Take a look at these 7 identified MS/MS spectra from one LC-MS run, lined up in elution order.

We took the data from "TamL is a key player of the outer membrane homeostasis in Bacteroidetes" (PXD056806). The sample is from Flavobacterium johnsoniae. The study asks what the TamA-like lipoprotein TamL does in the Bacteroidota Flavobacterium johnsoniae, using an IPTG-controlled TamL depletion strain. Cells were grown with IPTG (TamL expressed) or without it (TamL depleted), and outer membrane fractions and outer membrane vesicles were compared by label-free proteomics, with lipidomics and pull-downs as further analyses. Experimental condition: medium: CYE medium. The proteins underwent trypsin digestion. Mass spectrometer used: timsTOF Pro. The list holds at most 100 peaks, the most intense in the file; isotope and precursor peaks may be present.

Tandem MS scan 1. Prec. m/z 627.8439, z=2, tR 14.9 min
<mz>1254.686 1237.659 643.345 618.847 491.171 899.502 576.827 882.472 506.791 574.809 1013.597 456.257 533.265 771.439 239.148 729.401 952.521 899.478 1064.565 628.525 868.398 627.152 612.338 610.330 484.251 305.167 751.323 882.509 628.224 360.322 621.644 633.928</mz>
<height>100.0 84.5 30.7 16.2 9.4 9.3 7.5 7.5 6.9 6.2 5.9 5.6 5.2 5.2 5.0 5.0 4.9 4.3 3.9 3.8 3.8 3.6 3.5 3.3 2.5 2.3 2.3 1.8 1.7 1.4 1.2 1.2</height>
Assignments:
643.345 y5
771.439 y6 +K
899.502 y7 +Q
506.791 y8(2+) +L
484.251 b4
612.338 b5 +K
882.472 y7-17
456.257 a4
618.847 precursor-18(2+)
1254.686 precursor
Best match: QNLQKPLEER
Confidence: 90%
Chemical formula: C53H91N17O18
Protein match: Phenylacetate-CoA ligase (SAMN05444388_101906, A0A1M5HL63)
Taxon: Flavobacterium johnsoniae

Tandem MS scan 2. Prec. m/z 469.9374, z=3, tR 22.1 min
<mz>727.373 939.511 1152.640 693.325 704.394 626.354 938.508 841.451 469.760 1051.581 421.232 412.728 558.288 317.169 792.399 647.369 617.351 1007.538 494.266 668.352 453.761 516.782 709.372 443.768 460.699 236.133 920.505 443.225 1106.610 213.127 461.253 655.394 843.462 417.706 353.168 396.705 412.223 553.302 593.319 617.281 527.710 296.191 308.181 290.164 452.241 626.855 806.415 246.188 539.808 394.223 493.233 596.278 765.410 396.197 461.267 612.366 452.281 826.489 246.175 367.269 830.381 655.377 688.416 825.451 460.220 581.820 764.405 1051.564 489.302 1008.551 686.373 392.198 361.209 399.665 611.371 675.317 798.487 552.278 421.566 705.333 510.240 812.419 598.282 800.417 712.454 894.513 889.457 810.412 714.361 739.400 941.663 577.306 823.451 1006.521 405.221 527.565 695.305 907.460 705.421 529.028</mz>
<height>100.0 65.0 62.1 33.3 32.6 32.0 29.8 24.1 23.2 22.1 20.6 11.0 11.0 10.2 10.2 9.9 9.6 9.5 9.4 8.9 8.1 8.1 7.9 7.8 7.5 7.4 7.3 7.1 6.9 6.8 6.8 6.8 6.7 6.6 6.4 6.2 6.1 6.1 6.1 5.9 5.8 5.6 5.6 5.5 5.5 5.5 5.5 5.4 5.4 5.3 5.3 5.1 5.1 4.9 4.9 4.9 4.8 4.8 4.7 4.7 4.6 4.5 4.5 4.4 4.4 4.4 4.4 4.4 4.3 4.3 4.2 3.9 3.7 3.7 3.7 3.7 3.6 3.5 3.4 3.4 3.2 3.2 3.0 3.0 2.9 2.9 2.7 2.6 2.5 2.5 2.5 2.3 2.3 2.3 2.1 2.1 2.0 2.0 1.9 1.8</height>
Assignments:
361.209 y3 +DVK
489.302 y4 +K
647.369 y6 +TG
704.394 y7 +G
841.451 y8 +H
421.232 y8(2+)
938.508 y9 +P
1051.581 y10 +L
1152.640 y11 +T
626.354 y12(2+) +V
581.820 b12(2+)
686.373 y7-18
823.451 y8-18
412.223 y8-18(2+)
920.505 y9-18
617.351 y12-18(2+)
452.281 b5-18
405.221 int. LPHG
626.855 y12(2+) 13C
Best match: GVVTLPHGTGKDVK
Confidence: 99%
Chemical formula: C62H106N18O19
Protein match: Large ribosomal subunit protein uL1 (rplA, A5FIJ0)
Taxon: Flavobacterium johnsoniae

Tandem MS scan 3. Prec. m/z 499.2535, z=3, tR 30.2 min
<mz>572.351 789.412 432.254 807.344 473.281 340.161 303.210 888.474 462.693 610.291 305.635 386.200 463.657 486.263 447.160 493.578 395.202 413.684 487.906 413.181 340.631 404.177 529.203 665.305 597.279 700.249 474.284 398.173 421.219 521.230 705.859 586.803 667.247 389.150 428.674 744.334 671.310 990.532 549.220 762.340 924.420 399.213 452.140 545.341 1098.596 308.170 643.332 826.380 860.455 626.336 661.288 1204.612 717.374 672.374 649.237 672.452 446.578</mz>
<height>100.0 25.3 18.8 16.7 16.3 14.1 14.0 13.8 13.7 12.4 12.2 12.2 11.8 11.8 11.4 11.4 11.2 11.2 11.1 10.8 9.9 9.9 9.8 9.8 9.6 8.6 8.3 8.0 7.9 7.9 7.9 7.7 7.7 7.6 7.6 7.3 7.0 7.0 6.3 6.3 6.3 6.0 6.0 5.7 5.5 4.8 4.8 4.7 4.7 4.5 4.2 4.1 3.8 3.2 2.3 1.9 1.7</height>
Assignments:
303.210 y2 +KR
432.254 y3 +E
545.341 y4 +L
789.412 y6 +ED
395.202 y6(2+)
888.474 y7 +V
1204.612 y10 +NTT
643.332 y5-17
386.200 y6-18(2+)
486.263 y8-18(2+)
389.150 b3-17
493.578 precursor-17(3+)
Best match: QYNTTVEDLEKR
Confidence: 99%
Chemical formula: C63H102N18O24

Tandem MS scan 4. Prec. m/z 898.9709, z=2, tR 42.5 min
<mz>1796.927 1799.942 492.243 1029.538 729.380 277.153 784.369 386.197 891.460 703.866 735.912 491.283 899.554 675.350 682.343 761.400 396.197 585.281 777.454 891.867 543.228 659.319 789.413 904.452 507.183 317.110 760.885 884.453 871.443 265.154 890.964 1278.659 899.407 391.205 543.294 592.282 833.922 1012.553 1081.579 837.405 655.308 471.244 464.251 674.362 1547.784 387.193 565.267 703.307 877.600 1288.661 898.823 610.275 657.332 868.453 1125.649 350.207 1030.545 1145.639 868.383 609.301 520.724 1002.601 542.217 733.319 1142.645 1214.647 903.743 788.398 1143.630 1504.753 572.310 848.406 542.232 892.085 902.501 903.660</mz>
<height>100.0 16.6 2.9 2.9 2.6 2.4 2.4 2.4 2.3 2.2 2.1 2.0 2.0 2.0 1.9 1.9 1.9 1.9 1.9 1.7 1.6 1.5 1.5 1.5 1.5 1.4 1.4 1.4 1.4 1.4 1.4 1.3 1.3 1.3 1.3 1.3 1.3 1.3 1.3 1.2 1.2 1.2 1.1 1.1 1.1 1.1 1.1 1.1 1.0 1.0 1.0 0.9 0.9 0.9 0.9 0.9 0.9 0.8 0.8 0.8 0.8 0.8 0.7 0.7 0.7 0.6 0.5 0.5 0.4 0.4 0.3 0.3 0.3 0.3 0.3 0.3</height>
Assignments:
674.362 y5
788.398 y6 +N
1029.538 y8 +QL
1142.645 y9 +L
703.866 y11(2+) +TY
760.885 y12(2+) +N
277.153 b2 +IY
391.205 b3 +N
492.243 b4 +T
655.308 b5 +Y
761.400 b12(2+)
386.197 y3-18
387.193 y3-17
543.294 y4-17
657.332 y5-17
884.453 y7-17
1288.661 y10-17
833.922 y13-17(2+)
1504.753 b12-17
464.251 a4
1796.927 precursor
1030.545 y8 13C
Best match: IYNTYLQLNNRQEK
Confidence: 90%
Chemical formula: C79H125N23O25

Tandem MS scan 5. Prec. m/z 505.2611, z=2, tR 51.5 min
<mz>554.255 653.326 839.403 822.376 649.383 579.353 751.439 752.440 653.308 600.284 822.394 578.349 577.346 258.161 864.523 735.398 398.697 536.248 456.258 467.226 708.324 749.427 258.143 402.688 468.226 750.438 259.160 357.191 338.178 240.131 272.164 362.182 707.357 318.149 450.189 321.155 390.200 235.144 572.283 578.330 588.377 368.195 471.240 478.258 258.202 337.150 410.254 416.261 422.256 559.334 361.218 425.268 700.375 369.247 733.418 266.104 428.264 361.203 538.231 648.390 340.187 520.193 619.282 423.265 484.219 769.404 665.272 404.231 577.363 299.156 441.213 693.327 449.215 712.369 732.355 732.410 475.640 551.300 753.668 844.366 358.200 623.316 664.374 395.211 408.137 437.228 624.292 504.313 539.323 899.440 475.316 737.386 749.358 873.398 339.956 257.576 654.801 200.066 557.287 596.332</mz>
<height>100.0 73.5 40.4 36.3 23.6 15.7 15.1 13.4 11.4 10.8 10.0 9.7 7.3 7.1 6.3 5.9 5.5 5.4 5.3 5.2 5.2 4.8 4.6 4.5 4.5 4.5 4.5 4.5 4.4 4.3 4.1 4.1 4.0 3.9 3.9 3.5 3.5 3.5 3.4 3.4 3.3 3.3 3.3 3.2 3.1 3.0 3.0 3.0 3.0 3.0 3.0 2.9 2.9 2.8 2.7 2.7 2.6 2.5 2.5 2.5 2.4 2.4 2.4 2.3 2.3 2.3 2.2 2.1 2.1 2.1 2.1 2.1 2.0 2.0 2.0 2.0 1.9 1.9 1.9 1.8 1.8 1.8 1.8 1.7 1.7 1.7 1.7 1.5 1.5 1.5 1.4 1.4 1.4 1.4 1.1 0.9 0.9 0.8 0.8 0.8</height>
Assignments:
338.178 y2 +YR
467.226 y3 +E
554.255 y4 +S
653.326 y5 +V
839.403 y6 +W
357.191 b3 +GLW
456.258 b4 +V
321.155 y2-17
449.215 y3-18
450.189 y3-17
536.248 y4-18
822.376 y6-17
428.264 a4
Best match: GLWVSEYR
Confidence: 99%
Chemical formula: C47H68N12O13
Protein match: Uncharacterized protein (SAMN05444388_11124, A0A1M5T826)
Taxon: Flavobacterium johnsoniae

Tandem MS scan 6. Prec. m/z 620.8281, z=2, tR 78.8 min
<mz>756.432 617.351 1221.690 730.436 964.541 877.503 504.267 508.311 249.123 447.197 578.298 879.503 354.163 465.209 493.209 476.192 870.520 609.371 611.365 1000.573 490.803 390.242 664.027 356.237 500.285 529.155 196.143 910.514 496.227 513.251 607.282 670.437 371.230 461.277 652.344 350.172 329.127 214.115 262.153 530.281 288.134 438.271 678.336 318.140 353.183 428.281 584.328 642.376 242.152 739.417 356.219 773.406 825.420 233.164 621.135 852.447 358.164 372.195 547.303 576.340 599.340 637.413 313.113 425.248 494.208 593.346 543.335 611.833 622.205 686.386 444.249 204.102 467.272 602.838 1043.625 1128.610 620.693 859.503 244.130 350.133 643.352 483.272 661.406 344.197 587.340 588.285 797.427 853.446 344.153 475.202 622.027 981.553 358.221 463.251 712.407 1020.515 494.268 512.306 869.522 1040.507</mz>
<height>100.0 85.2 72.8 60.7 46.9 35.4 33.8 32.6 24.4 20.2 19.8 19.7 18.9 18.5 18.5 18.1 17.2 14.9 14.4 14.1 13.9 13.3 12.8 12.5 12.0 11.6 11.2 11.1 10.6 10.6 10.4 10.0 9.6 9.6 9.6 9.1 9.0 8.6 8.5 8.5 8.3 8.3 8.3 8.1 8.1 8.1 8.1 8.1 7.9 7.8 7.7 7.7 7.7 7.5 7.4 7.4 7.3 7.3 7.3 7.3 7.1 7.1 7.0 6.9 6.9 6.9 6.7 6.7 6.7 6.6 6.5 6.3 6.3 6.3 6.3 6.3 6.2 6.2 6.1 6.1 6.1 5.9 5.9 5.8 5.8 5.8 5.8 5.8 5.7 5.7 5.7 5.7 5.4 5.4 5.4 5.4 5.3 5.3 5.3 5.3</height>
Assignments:
504.267 y4
617.351 y5 +L
730.436 y6 +L
877.503 y7 +F
964.541 y8 +S
371.230 y3-18
599.340 y5-18
547.303 y9-18(2+)
493.209 b4-18
249.123 a2
358.164 int. DLE
461.277 int. SFLL
494.208 b4-18 13C
Best match: EFSFLLDLEK
Confidence: 99%
Chemical formula: C59H89N11O18

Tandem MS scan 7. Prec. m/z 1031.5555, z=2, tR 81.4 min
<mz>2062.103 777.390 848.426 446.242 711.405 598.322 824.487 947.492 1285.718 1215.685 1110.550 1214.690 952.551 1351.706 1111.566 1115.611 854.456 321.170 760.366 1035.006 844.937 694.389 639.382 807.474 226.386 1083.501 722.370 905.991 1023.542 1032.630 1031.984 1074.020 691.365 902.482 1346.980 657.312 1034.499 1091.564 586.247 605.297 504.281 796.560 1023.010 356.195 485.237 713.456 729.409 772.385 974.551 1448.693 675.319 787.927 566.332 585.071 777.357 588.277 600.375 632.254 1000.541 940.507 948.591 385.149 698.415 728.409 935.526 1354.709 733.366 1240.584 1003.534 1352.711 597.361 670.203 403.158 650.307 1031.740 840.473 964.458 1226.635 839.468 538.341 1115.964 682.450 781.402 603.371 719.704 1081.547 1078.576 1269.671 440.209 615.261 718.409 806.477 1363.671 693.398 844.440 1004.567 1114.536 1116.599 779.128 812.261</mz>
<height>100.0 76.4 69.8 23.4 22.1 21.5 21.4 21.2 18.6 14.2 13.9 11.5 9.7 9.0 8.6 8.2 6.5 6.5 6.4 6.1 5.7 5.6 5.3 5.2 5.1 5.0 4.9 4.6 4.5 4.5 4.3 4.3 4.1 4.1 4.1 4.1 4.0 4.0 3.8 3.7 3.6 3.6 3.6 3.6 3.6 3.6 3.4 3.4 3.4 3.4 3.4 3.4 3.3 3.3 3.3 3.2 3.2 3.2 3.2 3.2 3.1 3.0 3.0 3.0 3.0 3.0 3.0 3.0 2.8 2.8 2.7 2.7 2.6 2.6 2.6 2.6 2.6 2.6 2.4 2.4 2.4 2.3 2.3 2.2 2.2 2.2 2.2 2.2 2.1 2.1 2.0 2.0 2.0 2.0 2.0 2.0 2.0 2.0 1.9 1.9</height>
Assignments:
446.242 y4
777.390 y7 +PSF
848.426 y8 +A
947.492 y9 +V
1110.550 y10 +Y
1351.706 y12 +LQ
598.322 b5
711.405 b6 +L
824.487 b7 +L
952.551 b8 +Q
1115.611 b9 +Y
1214.690 b10 +V
1285.718 b11 +A
760.366 y7-17
787.927 y14-18(2+)
844.937 y15-18(2+)
693.398 b6-18
806.477 b7-18
807.474 b7-17
935.526 b8-17
2062.103 precursor
356.195 int. INQ
485.237 int. EINQ
504.281 int. LQYV
1215.685 b10 13C
1352.711 y12 13C
Best match: IEINQLLQYVAPSFNANK
Confidence: 90%
Chemical formula: C94H148N24O28
Protein match: Iron complex outermembrane recepter protein (SAMN05444388_105210, A0A1M5P2F0)
Taxon: Flavobacterium johnsoniae